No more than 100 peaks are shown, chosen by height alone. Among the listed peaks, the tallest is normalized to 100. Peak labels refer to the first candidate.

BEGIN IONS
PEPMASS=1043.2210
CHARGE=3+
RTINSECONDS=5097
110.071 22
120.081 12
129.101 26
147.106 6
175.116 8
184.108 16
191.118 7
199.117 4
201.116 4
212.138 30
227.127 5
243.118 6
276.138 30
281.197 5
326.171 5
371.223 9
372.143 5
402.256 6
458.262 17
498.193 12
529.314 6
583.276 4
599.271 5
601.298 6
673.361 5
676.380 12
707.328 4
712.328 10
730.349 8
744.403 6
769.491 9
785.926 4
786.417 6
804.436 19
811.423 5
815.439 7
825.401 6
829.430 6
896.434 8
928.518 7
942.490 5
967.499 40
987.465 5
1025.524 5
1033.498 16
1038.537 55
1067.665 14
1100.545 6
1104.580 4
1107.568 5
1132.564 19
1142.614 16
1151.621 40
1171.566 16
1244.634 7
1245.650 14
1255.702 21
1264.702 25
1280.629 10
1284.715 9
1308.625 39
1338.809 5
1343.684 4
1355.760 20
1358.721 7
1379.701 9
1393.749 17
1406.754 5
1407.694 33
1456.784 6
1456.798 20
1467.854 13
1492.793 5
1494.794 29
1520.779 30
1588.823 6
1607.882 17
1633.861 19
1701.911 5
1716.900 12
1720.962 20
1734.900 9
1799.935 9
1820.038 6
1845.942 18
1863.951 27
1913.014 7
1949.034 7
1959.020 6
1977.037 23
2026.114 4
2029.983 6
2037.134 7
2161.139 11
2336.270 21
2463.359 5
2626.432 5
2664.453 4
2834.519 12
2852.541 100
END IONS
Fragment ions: y5 529.314, y6 +F 676.380, y7 +Q 804.436, y8 +Y 967.499, y9 +A 1038.537, y10 +L 1151.621, y11 +L 1264.702, y12 +E 1393.749, y13 +T 1494.794, y14 +L 1607.882, y15 +L 1720.962, y16 +V 1820.038, y23 2626.432, y25 +PE 2852.541, b2 +M[+15.9949]K 276.138, b5 +PEV 601.298, b6 +E 730.349, b10 1171.566, b11 +H 1308.625, b12 +V 1407.694, b13 +L 1520.779, b14 +L 1633.861, b15 +T 1734.900, b16 +E 1863.951, b17 +L 1977.037, b19 +LA 2161.139, y25-H2O 2834.519, b2-CH4SO 212.138, b6-H2O 712.328, b10-CH4SO 1107.568, b11-CH4SO 1244.634, b13-CH4SO 1456.784, b15-H2O 1716.900, b16-H2O 1845.942, b17-H2O 1959.020, b18-CH4SO 2026.114, a11 1280.629, a12 1379.701, a17 1949.034, PEV internal 326.171, PEVEQ internal 583.276, imm H 110.071, imm F 120.081
Likeliest peptide: M[+15.9949]KPEVEQELAHVLLTELLAYQFASPVR (secure)
Elemental formula: C142H227N35O42S
Precursor mass error: -0.4 ppm
Cleavages seen: 17 of 26
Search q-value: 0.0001
Neutral mass: 3126.641 Da
Order taken from the database: M1-K2, P3-E4, Q7-A10, A23-R27

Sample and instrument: Proteolysis: trypsin.